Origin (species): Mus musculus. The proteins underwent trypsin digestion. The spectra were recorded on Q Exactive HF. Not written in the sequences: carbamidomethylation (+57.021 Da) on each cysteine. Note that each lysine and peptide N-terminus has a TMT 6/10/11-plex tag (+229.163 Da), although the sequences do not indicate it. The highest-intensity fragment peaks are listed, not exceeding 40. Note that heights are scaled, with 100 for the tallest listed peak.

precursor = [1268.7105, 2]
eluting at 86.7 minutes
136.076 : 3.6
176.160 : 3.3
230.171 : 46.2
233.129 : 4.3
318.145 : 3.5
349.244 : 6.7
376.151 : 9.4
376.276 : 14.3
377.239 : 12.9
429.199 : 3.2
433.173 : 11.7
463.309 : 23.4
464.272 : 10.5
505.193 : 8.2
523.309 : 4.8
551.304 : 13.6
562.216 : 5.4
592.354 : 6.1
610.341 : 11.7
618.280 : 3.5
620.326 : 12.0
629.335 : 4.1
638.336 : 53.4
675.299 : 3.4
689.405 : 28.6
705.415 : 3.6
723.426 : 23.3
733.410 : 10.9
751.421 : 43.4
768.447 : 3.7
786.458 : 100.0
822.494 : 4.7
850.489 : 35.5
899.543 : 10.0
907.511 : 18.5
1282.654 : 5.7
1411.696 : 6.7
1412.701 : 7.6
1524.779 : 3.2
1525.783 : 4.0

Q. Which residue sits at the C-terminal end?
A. Lysine, K.

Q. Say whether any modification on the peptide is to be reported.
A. No.

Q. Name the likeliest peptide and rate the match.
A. {"FSSSIVGPYDEIILPPESK": "99%"}

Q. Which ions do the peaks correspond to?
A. 136.08 immonium Y; 230.17 intact tag; 318.15 int(GPY); 349.24 a1; 376.15 int(PYD); 376.28 y1; 377.24 b1; 433.17 int(GPYD); 463.31 y2; 464.27 b2; 505.19 int(PYDE); 523.31 a3; 551.30 b3; 592.35 y3; 610.34 a4; 618.28 int(PYDEI); 620.33 b4-H2O; 638.34 b4; 689.41 y4; 723.43 a5; 733.41 b5-H2O; 751.42 b5; 768.45 y5-H2O; 786.46 y5; 822.49 a6; 850.49 b6; 899.54 y6; 907.51 b7; 1282.65 b10; 1411.70 b11; 1412.70 b11 M+1; 1524.78 b12; 1525.78 b12 M+1